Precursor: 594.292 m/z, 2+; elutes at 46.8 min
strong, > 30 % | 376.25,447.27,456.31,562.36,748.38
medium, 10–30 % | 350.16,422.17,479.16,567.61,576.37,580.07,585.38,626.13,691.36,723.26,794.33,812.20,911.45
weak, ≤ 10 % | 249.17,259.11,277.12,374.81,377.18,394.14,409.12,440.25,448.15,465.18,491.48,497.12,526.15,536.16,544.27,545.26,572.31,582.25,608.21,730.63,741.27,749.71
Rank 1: EFYGEDAK[+229.1629] (confidence 99%)
Modified residues: a TMT 6/10/11-plex tag on K8
Molecular formula: C51[13C]4H79N10[15N]O18
Share of listed intensity explained: 84%
Protein: Aldehyde dehydrogenase, dimeric NADP-preferring (ALDH3A1, P30838)
Protein positions: 270-277
Species: Homo sapiens
Neutral mass: 1186.569 Da
Order not fixed by the main ion series: E1-F2
Fragment annotation:
249.17	a2
259.11	b2-H2O
277.12	b2
374.81	y5^2
376.25	y1
377.18	y1 iso1
422.17	b3-H2O
440.25	b3
447.27	y2
448.15	y2 iso1
456.31	y6^2
479.16	b4-H2O
497.12	b4
544.27	y3-H2O
562.36	y3
585.38	p-H2O^2
608.21	b5-H2O
626.13	b5
691.36	y4
723.26	b6-H2O
741.27	b6
748.38	y5
794.33	b7-H2O
812.20	b7
911.45	y6

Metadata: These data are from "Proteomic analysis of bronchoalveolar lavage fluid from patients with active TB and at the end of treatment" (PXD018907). Species of origin: Homo sapiens. Experimental condition: material: bronchoalveolar lavage fluid supernatant; mixed groups: active TB pretreatment and end of treatment in one TMT set; extract: albumin and IgG depleted, C18 StageTip fractionated peptides; fraction: fraction 2. The digesting enzyme was trypsin. How were the spectra acquired? On Orbitrap Fusion Lumos, using CID. MS2 resolution: low (0.5 m/z tolerance).